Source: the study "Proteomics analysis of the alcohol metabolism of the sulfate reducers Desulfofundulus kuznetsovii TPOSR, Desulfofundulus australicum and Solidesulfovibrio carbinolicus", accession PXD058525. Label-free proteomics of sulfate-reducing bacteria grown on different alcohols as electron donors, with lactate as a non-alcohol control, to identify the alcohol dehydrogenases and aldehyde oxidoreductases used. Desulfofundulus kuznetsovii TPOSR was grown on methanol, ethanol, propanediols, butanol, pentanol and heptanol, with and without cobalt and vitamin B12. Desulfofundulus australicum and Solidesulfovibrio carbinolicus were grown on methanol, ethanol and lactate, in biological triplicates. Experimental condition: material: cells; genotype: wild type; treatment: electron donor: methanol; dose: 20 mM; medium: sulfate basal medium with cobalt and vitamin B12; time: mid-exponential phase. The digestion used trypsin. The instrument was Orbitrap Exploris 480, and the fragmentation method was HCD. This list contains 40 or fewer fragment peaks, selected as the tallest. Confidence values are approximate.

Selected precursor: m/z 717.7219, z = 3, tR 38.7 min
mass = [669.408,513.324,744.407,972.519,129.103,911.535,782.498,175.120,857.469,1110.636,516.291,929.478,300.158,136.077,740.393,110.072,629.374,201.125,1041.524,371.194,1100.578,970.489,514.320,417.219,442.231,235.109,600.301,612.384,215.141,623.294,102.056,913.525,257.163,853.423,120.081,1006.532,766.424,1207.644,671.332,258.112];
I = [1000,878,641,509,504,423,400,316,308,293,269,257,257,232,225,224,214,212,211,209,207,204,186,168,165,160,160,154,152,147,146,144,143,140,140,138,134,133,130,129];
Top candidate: ADLAAAESQLAAQELGVPLQR
Estimated confidence: 0.99
Modified residues: none; Chemical formula: C92H155N27O32; Theoretical neutral mass: 2150.1331 Da; Error: +5.0 ppm; Matched intensity: 46%; Cleavages seen: 11 of 20; Protein match: HlyD family secretion protein (C3Y92_16305, A0A4P6I436); Observed mass: 2150.144 Da; Order taken from the database: A1-L3, A6-L10, A12-Q13, P18-Q20
Identified fragments:
102.056,Imm-E
175.120,y1
257.163,y4^2
258.112,internal-QE
300.158,b3
371.194,b4
442.231,b5
513.324,y4
612.384,y5
669.408,y6
782.498,y7
911.535,y8
970.489,b10
1041.524,b11
1110.636,y10